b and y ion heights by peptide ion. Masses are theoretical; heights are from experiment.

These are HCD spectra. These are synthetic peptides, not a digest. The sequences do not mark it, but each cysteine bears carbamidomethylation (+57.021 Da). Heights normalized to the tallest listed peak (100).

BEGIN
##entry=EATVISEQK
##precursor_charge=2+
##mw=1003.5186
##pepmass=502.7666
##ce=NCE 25
m/e,int,Annotation
147.113,4,y1+
201.087,12,b2+
275.171,7,y2+
302.135,7,b3+
302.669,1,y5++
352.203,3,y6++
401.203,4,b4+
402.727,7,y7++
404.214,5,y3+
438.245,1,y8++
491.246,87,y4+
514.287,1,b5+
601.319,1,b6+
604.330,100,y5+
703.398,20,y6+
804.446,24,y7+
858.420,1,b8+
875.483,2,y8+
END

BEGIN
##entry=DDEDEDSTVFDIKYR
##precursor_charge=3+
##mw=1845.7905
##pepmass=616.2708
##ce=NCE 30
m/e,int,Annotation
175.119,20,y1+
231.061,100,b2+
290.184,10,y4++
338.182,23,y2+
347.698,6,y5++
360.104,37,b3+
421.232,25,y6++
466.277,23,y3+
470.766,19,y7++
475.131,12,b4+
521.290,20,y8++
564.806,50,y9++
579.361,31,y4+
604.173,3,b5+
622.320,67,y10++
686.841,51,y11++
694.388,33,y5+
744.354,85,y12++
808.876,38,y13++
841.457,77,y6+
866.389,2,y14++
940.525,25,y7+
1041.573,13,y8+
1128.605,8,y9+
1243.632,6,y10+
END

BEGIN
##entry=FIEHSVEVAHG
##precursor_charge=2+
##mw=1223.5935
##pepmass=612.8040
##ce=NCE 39
m/e,int,Annotation
213.098,100,y2+
261.160,17,b2+
284.135,27,y3+
383.204,10,y4+
418.206,15,y8++
482.728,4,y9++
512.246,8,y5+
527.261,11,b4+
611.315,7,y6+
614.293,15,b5+
698.347,21,y7+
713.362,5,b6+
835.406,10,y8+
842.404,26,b7+
941.473,9,b8+
964.448,5,y9+
1012.510,7,b9+
END

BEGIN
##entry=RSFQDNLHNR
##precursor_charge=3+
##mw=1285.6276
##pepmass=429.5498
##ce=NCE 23
m/e,int,Annotation
175.119,8,y1+
213.614,24,y3++
260.137,3,b4++
270.156,15,y4++
289.162,26,y2+
317.651,5,b5++
327.178,30,y5++
374.672,6,b6++
384.691,7,y6++
391.209,10,b3+
426.221,100,y3+
431.214,6,b7++
499.744,8,b8++
519.267,15,b4+
539.305,19,y4+
556.765,7,b9++
565.771,9,y9++
634.294,42,b5+
653.348,7,y5+
748.337,53,b6+
768.375,10,y6+
861.421,20,b7+
END

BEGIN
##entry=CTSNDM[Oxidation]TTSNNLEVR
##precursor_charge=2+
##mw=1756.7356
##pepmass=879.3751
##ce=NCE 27
m/e,int,Annotation
175.119,46,y1+
262.086,46,b2+
274.187,55,y2+
349.118,16,b3+
403.230,59,y3+
463.161,11,b4+
516.314,24,y4+
578.188,26,b5+
590.785,2,y10++
630.357,28,y5+
705.320,7,y12++
725.223,7,b6+
744.400,40,y6+
748.836,27,y13++
799.360,16,y14++
826.271,7,b7+
831.432,96,y7+
927.318,3,b8+
932.480,100,y8+
1033.527,88,y9+
1128.393,2,b10+
1180.563,45,y10+
1242.436,3,b11+
1295.590,40,y11+
1355.520,3,b12+
1409.633,27,y12+
1484.563,3,b13+
1496.665,38,y13+
END

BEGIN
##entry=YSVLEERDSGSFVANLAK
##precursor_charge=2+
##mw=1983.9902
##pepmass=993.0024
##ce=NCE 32
m/e,int,Annotation
147.113,63,y1+
218.150,100,y2+
251.103,28,b2+
331.234,48,y3+
350.171,12,b3+
445.277,40,y4+
463.255,7,b4+
516.314,44,y5+
592.298,3,b5+
612.281,18,b11++
615.382,11,y6+
632.836,4,y12++
685.815,33,b12++
697.357,19,y13++
721.340,21,b6+
735.349,26,b13++
761.878,11,y14++
770.868,21,b14++
818.420,8,y15++
827.889,16,b15++
867.955,6,y16++
877.441,10,b7+
884.431,31,b16++
906.504,5,y9+
911.471,15,y17++
919.950,6,b17++
1079.500,8,b9+
1108.563,8,y11+
1136.522,10,b10+
1223.554,36,b11+
1370.622,70,b12+
1393.707,5,y13+
1469.691,42,b13+
1522.750,8,y14+
1540.728,47,b14+
1635.834,4,y15+
1654.771,49,b15+
1767.855,18,b16+
1838.892,12,b17+
END

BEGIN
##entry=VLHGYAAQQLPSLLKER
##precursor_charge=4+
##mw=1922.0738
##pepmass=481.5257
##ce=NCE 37
m/e,int,Annotation
175.119,21,y1+
213.160,1,b2+
216.632,1,y3++
273.174,3,y4++
281.508,2,y7+++
304.162,11,y2+
321.174,1,b6++
329.716,4,y5++
350.219,19,b3+
356.692,1,b7++
373.232,15,y6++
407.240,14,b4+
420.722,2,b8++
421.758,100,y7++
432.257,32,y3+
478.300,13,y8++
484.751,1,b9++
545.341,40,y4+
570.303,20,b5+
641.341,38,b6+
658.425,23,y5+
712.378,20,b7+
745.457,47,y6+
840.436,4,b8+
842.509,91,y7+
955.594,6,y8+
968.495,2,b9+
1083.652,1,y9+
END

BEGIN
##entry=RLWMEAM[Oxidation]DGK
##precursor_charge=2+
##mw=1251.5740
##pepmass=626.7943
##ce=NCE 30
m/e,int,Annotation
147.113,31,y1+
204.134,100,y2+
270.192,4,b2+
319.161,23,y3+
394.200,2,b6++
456.272,11,b3+
466.197,8,y4+
537.234,9,y5+
587.312,16,b4+
666.276,3,y6+
716.355,37,b5+
787.392,30,b6+
797.317,3,y7+
1049.454,47,b8+
1096.480,3,y9+
1106.476,16,b9+
END

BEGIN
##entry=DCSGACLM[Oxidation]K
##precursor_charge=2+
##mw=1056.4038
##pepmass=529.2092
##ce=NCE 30
m/e,int,Annotation
147.113,28,y1+
276.065,47,b2+
294.148,15,y2+
407.232,10,y3+
567.263,20,y4+
638.300,12,y5+
695.321,49,y6+
782.354,100,y7+
END

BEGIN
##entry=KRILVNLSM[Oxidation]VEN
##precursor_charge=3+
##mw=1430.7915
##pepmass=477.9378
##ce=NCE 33
m/e,int,Annotation
133.061,100,y1+
262.103,3,y2+
285.203,2,b2+
305.724,1,b5++
362.745,3,b6++
398.287,1,b3+
419.287,7,b7++
462.803,15,b8++
511.371,3,b4+
536.321,35,b9++
585.855,6,b10++
610.440,7,b5+
650.376,3,b11++
724.483,5,b6+
837.567,5,b7+
924.599,3,b8+
1071.634,4,b9+
END

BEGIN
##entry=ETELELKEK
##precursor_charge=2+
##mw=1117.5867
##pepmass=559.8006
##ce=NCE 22
m/e,int,Annotation
147.113,31,y1+
231.098,52,b2+
276.155,29,y2+
360.140,40,b3+
380.234,18,y6++
404.250,38,y3+
444.755,47,y7++
473.224,14,b4+
495.279,74,y8++
517.334,73,y4+
602.267,18,b5+
646.377,100,y5+
715.351,11,b6+
759.461,84,y6+
843.446,4,b7+
888.504,90,y7+
972.488,30,b8+
989.551,4,y8+
END